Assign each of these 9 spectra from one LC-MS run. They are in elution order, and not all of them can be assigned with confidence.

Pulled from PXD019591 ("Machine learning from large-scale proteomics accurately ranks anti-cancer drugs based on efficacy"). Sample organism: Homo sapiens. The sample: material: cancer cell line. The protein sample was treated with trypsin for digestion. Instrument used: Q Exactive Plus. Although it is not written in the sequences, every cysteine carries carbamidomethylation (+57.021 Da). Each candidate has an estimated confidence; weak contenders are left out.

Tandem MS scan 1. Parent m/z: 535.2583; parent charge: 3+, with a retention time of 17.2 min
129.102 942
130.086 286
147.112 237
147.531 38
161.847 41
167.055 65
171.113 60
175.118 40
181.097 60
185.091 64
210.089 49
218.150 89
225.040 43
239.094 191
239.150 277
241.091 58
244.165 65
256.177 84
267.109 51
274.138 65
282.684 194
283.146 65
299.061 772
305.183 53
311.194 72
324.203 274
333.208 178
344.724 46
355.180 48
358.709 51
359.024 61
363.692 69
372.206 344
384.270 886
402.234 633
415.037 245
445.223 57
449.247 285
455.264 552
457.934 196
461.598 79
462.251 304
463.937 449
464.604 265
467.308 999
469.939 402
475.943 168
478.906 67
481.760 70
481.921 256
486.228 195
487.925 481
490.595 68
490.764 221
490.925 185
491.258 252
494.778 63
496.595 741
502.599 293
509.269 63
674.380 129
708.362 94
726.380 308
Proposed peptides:
1. VRKT[Phospho]PTS[Phospho]SGKPSAK (confidence 90%)
Protein match: DNA topoisomerase 2-beta (TOP2B, Q02880) | Location: 1314-1327 | Measured neutral mass: 1602.753 Da | Residues the ladder does not order: V1-R2, P5-S7, S8-K10
What each peak is: 147.11 is y1+, 218.15 is y2+, 305.18 is y3+, 402.23 is y4+, 674.38 is y7+, 256.18 is b2+, 384.27 is b3+, 283.15 is b4++, 129.10 is y1-H2O+, 130.09 is y1-NH3+, 372.21 is y8-H3PO4++, 239.15 is b2-NH3+, 467.31 is b4-H3PO4+, 274.14 is b4-H2O++, 282.68 is b5-H3PO4++, 333.21 is b6-H3PO4++, 502.60 is prec-H3PO4+++

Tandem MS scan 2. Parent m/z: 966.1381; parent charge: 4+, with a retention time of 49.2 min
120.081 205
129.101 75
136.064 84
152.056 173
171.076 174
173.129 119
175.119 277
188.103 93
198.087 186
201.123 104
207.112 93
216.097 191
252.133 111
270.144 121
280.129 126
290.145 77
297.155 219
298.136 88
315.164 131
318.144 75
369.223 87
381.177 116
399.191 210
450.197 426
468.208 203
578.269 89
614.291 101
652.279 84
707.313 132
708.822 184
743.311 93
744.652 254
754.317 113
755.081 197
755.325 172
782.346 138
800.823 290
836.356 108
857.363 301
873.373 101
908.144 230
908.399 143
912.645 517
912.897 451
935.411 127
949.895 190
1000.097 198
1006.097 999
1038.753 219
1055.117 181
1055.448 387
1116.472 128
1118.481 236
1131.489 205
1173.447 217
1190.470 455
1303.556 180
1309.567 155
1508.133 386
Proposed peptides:
1. QSVTS[Phospho]FPDADAFHHQVHDDDLLS[Phospho]SSEEECKDR (confidence 20%)
2. QSVTS[Phospho]FPDADAFHHQVHDDDLLSSS[Phospho]EEECKDR (confidence 15%)
3. QSVTS[Phospho]FPDADAFHHQVHDDDLLSS[Phospho]SEEECKDR (confidence 15%)
4. QSVTSFPDADAFHHQVHDDDLLS[Phospho]SS[Phospho]EEECKDR (confidence 10%)
Measured neutral mass: 3860.523 Da
What each peak is for the first candidate: 175.12 is y1+, 290.15 is y2+, 578.27 is y4+, 707.31 is y5+, 836.36 is y6+, 216.10 is b2+, 315.16 is b3+, 198.09 is b2-H2O+, 297.16 is b3-H2O+, 298.14 is b3-NH3+, 399.19 is b4-NH3+, 1116.47 is b20-H3PO4++, 188.10 is a2+, 120.08 is F immonium

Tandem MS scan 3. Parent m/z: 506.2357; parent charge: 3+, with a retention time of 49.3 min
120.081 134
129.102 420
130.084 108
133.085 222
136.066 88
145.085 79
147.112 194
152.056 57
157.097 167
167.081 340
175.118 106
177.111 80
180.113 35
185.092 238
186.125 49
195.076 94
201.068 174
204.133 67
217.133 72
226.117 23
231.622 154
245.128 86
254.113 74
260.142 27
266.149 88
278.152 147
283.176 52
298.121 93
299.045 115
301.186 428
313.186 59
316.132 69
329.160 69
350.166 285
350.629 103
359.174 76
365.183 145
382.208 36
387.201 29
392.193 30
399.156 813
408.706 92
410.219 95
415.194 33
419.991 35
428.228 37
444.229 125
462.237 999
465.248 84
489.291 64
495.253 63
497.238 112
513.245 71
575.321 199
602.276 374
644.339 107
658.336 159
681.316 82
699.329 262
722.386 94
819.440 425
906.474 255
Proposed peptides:
1. MS[Phospho]PSKSPFLPSMK (confidence 98%)
Protein match: AT-rich interactive domain-containing protein 1B (ARID1B, Q8NFD5) | Location: 1637-1649 | Measured neutral mass: 1515.685 Da | Residues the ladder does not order: M1-S2, P3-K5
What each peak is: 147.11 is y1+, 278.15 is y2+, 365.18 is y3+, 462.24 is y4+, 231.62 is y4++, 575.32 is y5+, 722.39 is y6+, 819.44 is y7+, 906.47 is y8+, 299.05 is b2+, 129.10 is y1-H2O+, 130.08 is y1-NH3+, 260.14 is y2-H2O+, 444.23 is y4-H2O+, 644.34 is y12-H3PO4++, 201.07 is b2-H3PO4+, 298.12 is b3-H3PO4+, 513.25 is b5-H3PO4+, 313.19 is internal PSK, 316.13 is internal PSM, 120.08 is F immonium

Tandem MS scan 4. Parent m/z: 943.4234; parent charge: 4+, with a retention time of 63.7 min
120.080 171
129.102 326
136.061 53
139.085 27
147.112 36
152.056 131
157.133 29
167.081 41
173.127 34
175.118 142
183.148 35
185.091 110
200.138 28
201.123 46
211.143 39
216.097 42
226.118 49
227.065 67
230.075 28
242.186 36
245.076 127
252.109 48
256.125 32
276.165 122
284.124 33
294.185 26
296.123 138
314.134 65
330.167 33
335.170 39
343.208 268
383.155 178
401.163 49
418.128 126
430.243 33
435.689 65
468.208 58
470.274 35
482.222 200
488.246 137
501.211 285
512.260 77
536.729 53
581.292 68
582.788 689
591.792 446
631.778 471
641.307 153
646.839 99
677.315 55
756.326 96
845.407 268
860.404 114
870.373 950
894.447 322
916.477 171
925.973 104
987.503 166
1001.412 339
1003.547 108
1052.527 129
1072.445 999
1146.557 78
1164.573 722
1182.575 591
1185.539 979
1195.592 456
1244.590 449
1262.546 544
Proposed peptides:
1. HNLFEDNMALPSES[Phospho]VSSLTDLKPPTGSNQAS[Phospho]PAR (confidence 25%)
2. HNLFEDNMALPS[Phospho]ESVSSLTDLKPPTGSNQAS[Phospho]PAR (confidence 20%)
3. HNLFEDNMALPSESVS[Phospho]SLTDLKPPTGSNQAS[Phospho]PAR (confidence 20%)
4. HNLFEDNMALPSESVSS[Phospho]LTDLKPPTGSNQAS[Phospho]PAR (confidence 10%)
Measured neutral mass: 3769.664 Da
What each peak is for the first candidate: 175.12 is y1+, 343.21 is y3+, 1262.55 is y12+, 631.78 is y12++, 860.40 is y16++, 252.11 is b2+, 512.26 is b4+, 641.31 is b5+, 756.33 is b6+, 870.37 is b7+, 435.69 is b7++, 1001.41 is b8+, 501.21 is b8++, 1072.45 is b9+, 536.73 is b9++, 1185.54 is b10+, 1164.57 is y12-H3PO4+, 582.79 is y12-H3PO4++, 646.84 is y13-H3PO4++, 1244.59 is y24-H3PO4++, 167.08 is internal PS-H2O, 173.13 is internal SL-CO, 183.15 is internal LP-CO, 185.09 is internal PS, 201.12 is internal SL, 211.14 is internal LP, 227.07 is internal ED-H2O, 230.08 is internal DN, 242.19 is internal LK, 245.08 is internal ED, 296.12 is internal PSE-H2O, 314.13 is internal PSE, 330.17 is internal LTD, 120.08 is F immonium

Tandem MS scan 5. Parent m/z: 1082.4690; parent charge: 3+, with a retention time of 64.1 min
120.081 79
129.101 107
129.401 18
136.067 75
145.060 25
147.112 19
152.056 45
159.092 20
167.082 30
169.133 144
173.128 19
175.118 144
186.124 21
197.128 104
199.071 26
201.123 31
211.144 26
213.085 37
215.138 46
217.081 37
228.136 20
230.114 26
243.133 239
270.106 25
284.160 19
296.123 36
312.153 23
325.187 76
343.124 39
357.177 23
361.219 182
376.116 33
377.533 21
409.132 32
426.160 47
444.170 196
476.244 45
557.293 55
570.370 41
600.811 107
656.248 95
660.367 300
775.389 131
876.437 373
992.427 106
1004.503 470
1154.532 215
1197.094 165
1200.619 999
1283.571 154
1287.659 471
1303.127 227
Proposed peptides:
1. SGSET[Phospho]PDGPLS[Phospho]PGKMEDISPVQTDALDSVR (confidence 50%)
2. SGS[Phospho]ETPDGPLS[Phospho]PGKMEDISPVQTDALDSVR (confidence 25%)
3. S[Phospho]GSETPDGPLS[Phospho]PGKMEDISPVQTDALDSVR (confidence 5%)
Measured neutral mass: 3244.385 Da
What each peak is for the first candidate: 175.12 is y1+, 361.22 is y3+, 476.24 is y4+, 660.37 is y6+, 775.39 is y7+, 876.44 is y8+, 1004.50 is y9+, 1200.62 is y11+, 600.81 is y11++, 1287.66 is y12+, 145.06 is b2+, 230.11 is y4-NH3++, 343.12 is b4-H2O+, 444.17 is b5-H3PO4+, 656.25 is b7-H3PO4+, 169.13 is internal PV-CO, 173.13 is internal IS-CO, 186.12 is internal GK, 197.13 is internal PV, 199.07 is internal SE-H2O, 201.12 is internal IS, 211.14 is internal PL, 213.09 is internal PD, 217.08 is internal SE, 228.14 is internal VQ, 270.11 is internal PDG, 284.16 is internal SPV, 325.19 is internal PVQ, 376.12 is internal MED

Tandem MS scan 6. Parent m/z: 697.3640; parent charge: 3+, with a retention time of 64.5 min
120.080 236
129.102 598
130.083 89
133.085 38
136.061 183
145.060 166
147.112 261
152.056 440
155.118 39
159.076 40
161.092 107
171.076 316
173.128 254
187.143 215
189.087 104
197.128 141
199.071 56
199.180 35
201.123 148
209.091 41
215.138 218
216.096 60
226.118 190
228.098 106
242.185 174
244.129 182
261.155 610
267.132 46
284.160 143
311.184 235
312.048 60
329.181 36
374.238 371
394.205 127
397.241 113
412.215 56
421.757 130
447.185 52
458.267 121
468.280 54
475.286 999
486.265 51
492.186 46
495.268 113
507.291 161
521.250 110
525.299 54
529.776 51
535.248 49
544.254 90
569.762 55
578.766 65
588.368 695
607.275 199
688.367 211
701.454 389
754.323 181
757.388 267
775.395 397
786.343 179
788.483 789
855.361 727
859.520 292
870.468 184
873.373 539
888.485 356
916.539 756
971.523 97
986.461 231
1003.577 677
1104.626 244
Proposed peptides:
1. KLS[Phospho]FTESLTSGASLLTLNK (confidence 80%)
2. KLSFT[Phospho]ESLTSGASLLTLNK (confidence 20%)
Protein match: Nuclear factor NF-kappa-B p105 subunit (NFKB1, P19838) | Location: 935-953 | Measured neutral mass: 2089.070 Da
What each peak is for the first candidate: 147.11 is y1+, 261.16 is y2+, 374.24 is y3+, 475.29 is y4+, 588.37 is y5+, 701.45 is y6+, 788.48 is y7+, 859.52 is y8+, 916.54 is y9+, 1003.58 is y10+, 1104.63 is y11+, 242.19 is b2+, 786.34 is b6+, 873.37 is b7+, 986.46 is b8+, 544.25 is b9++, 129.10 is y1-H2O+, 244.13 is y2-NH3+, 458.27 is y4-NH3+, 421.76 is y8-NH3++, 688.37 is b6-H3PO4+, 775.40 is b7-H3PO4+, 855.36 is b7-H2O+, 888.49 is b8-H3PO4+, 495.27 is b9-H3PO4++, 535.25 is b9-H2O++, 578.77 is b10-H2O++, 607.28 is b11-H2O++, 145.06 is internal SG, 159.08 is internal AS, 161.09 is internal TS-CO, 171.08 is internal TS-H2O, 173.13 is internal SL-CO, 187.14 is internal LT-CO, 189.09 is internal TS, 197.13 is internal LT-H2O, 201.12 is internal SL, 215.14 is internal LT, 216.10 is internal SGA, 329.18 is internal TLN, 120.08 is F immonium

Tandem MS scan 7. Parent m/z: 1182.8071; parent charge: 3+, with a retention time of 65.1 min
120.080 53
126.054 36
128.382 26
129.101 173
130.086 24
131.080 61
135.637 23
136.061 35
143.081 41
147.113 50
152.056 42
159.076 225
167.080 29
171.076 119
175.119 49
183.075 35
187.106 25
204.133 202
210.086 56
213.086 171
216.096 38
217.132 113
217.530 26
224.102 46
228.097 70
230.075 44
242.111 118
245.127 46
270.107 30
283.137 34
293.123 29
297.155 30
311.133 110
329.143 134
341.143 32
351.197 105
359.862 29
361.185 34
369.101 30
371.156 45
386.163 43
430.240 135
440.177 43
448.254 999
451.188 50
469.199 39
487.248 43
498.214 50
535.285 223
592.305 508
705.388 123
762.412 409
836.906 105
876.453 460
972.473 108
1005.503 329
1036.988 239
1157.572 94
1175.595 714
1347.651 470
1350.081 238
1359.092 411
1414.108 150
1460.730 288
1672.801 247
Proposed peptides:
1. ASSTGTES[Phospho]S[Phospho]DDFEERDPDLGDGLENGLGSPFGK (confidence 25%)
2. ASS[Phospho]TGTESS[Phospho]DDFEERDPDLGDGLENGLGSPFGK (confidence 15%)
3. ASS[Phospho]TGTES[Phospho]SDDFEERDPDLGDGLENGLGSPFGK (confidence 15%)
4. ASSTGT[Phospho]ESS[Phospho]DDFEERDPDLGDGLENGLGSPFGK (confidence 10%)
Measured neutral mass: 3545.399 Da
What each peak is for the first candidate: 147.11 is y1+, 204.13 is y2+, 351.20 is y3+, 448.25 is y4+, 535.29 is y5+, 592.31 is y6+, 705.39 is y7+, 762.41 is y8+, 876.45 is y9+, 1005.50 is y10+, 1175.60 is y12+, 1347.65 is y14+, 1460.73 is y15+, 1672.80 is y17+, 836.91 is y17++, 972.47 is y19++, 1036.99 is y20++, 159.08 is b2+, 129.10 is y1-H2O+, 130.09 is y1-NH3+, 187.11 is y2-NH3+, 430.24 is y4-H2O+, 228.10 is b3-H2O+, 329.14 is b4-H2O+, 386.16 is b5-H2O+, 131.08 is a2+, 213.09 is internal DP, 217.13 is internal PF-CO, 224.10 is internal GSP-H2O, 230.08 is internal GDG, 242.11 is internal GSP, 245.13 is internal PF, 498.21 is internal PDLGD, 120.08 is F immonium

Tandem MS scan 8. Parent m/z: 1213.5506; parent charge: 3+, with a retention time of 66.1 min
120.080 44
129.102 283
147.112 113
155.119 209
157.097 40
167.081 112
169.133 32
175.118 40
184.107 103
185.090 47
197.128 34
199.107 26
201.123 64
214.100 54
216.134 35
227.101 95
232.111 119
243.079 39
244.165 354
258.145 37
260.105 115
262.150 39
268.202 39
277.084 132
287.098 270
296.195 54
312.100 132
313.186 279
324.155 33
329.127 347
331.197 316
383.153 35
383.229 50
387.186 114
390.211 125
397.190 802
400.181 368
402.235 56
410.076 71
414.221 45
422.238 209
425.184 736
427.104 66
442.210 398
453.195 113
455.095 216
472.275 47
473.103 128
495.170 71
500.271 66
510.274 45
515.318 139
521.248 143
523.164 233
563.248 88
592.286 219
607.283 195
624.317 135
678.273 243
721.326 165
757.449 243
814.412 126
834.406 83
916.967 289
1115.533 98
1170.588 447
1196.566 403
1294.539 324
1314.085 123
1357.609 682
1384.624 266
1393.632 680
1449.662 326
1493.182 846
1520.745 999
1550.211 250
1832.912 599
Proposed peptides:
1. QMS[Phospho]IISLASMNSDCSTPSKPTSESFDLELASPK (confidence 90%)
Protein match: Dedicator of cytokinesis protein 2 (DOCK2, Q92608) | Location: 1642-1674 | Measured neutral mass: 3637.630 Da | Residues the ladder does not order: Q1-M2, I5-L7, A8-T16, P17-K19, P20-S24, F25-D26, L27-E28
What each peak is: 147.11 is y1+, 244.17 is y2+, 331.20 is y3+, 402.24 is y4+, 515.32 is y5+, 757.45 is y7+, 510.27 is y9++, 1520.75 is y14+, 1832.91 is y17+, 916.97 is y17++, 1393.63 is y26++, 1550.21 is y29++, 260.11 is b2+, 427.10 is b3+, 129.10 is y1-H2O+, 313.19 is y3-H2O+, 157.10 is y3-H2O++, 1384.62 is y26-H2O++, 243.08 is b2-NH3+, 329.13 is b3-H3PO4+, 410.08 is b3-NH3+, 442.21 is b4-H3PO4+, 523.16 is b4-NH3+, 232.11 is a2+, 120.08 is F immonium

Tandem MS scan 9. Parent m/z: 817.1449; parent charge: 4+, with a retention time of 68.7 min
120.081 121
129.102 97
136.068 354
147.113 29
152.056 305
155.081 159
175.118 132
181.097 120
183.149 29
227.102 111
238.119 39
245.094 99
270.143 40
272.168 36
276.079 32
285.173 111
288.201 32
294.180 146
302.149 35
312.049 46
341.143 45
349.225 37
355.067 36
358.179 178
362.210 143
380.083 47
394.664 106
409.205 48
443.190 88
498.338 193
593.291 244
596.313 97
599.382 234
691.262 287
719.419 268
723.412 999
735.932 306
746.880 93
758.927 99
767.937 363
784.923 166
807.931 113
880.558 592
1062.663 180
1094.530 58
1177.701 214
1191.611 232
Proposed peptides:
1. S[Phospho]ETPPVPPPPPYLASYPGFPENGAPGPPISR (confidence 30%)
2. SET[Phospho]PPVPPPPPYLASYPGFPENGAPGPPISR (confidence 30%)
Measured neutral mass: 3264.550 Da
What each peak is for the first candidate: 175.12 is y1+, 285.17 is y5++, 723.41 is y7+, 362.21 is y7++, 1191.61 is y12+, 596.31 is y12++, 746.88 is y15++, 691.26 is b6+, 380.08 is b3-H2O+, 593.29 is b6-H3PO4+, 294.18 is internal PPV, 302.15 is internal PGF, 341.14 is internal PEN, 120.08 is F immonium